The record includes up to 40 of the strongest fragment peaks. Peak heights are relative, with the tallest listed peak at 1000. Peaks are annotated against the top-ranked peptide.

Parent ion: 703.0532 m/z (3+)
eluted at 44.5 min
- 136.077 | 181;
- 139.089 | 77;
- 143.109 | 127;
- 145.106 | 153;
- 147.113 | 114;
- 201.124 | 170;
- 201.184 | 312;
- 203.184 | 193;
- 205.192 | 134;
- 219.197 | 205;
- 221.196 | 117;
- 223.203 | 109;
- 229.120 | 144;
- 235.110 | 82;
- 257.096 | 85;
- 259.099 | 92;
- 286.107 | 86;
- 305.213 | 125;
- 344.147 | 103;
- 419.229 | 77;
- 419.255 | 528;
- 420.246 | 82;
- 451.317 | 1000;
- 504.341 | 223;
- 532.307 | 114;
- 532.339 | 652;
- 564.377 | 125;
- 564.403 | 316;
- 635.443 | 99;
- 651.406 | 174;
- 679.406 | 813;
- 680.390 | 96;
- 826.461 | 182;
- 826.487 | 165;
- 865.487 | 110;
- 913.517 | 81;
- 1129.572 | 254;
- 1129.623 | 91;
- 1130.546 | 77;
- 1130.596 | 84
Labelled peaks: 201.124 int. DI-CO, 229.120 int. DI, 305.213 intact tag, 344.147 int. DID, 419.255 b1, 451.317 y1, 504.341 a2, 532.339 b2, 564.403 y2, 635.443 y3, 651.406 a3, 679.406 b3, 826.487 b4, 865.487 y5, 913.517 b5, 1129.572 b7
Candidate sequences:
#1 [iTRAQ8plex]-NLFFSTDIDDAIK[iTRAQ8plex] - 0.99
Molecular formula: C82[13C]14H151N21[15N]2O29 | Explained intensity: 62% | Bonds covered: 10 of 12 | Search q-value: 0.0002 | Protein match: UDP-glucose 6-dehydrogenase (UGDH, A0ABI7YGM7) | Species: Felis catus | Observed mass: 2106.138 Da

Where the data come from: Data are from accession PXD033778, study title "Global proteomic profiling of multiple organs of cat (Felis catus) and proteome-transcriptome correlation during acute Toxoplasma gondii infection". Taxon: Felis catus. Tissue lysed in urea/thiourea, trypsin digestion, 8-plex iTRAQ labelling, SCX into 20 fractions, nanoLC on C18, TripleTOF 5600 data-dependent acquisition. Proteins were proteolysed with trypsin. Spectra from TripleTOF 5600.